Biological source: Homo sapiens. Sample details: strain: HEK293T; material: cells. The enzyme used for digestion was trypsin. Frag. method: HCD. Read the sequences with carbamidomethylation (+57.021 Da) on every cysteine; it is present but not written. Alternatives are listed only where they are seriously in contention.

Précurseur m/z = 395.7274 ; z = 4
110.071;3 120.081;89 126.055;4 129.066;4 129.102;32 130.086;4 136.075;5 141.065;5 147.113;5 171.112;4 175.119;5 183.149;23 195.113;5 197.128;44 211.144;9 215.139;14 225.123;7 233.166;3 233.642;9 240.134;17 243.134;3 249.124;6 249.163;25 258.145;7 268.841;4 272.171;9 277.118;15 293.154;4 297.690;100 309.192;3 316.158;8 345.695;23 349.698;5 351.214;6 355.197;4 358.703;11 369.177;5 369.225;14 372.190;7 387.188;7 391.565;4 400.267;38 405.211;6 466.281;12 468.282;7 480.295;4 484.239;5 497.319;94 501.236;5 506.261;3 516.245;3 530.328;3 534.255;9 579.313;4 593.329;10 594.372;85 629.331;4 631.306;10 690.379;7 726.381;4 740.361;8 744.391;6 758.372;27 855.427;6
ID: ELFEKEPLPPPRK
Confidence: 99%
Other candidates: none in contention
PTMs: none; Elemental formula: C74H118N18O20; Monoisotopic mass: 1578.8770 Da; Share of listed intensity explained: 74%; Protein match: Pre-mRNA-splicing factor ISY1 homolog (ISY1, Q9ULR0); Position in protein: 134-146
Assignments:
mz,ion
297.690,y5^2+
497.319,y4
120.081,immonium F
594.372,y5
400.267,y3
129.102,y1-H2O
758.372,b6-H2O
249.163,y4^2+
183.149,internal-PL-CO
240.134,internal-EK-H2O
277.118,internal-FE
215.139,a2
534.255,internal-FEKE
211.144,internal-PL
372.190,b3-H2O
258.145,internal-EK
468.282,internal-KEPL
387.188,internal-EKE
225.123,b2-H2O
855.427,b7-H2O
351.214,internal-PPR
249.124,internal-FE-CO
405.211,internal-FEK
369.177,internal-EKE-H2O
195.113,internal-PP
147.113,y1
484.239,internal-EKEP
501.236,b4-H2O
480.295,y4-NH3
629.331,b5-H2O
268.841,y7^3+
130.086,y1-NH3
355.197,internal-KEP
243.134,b2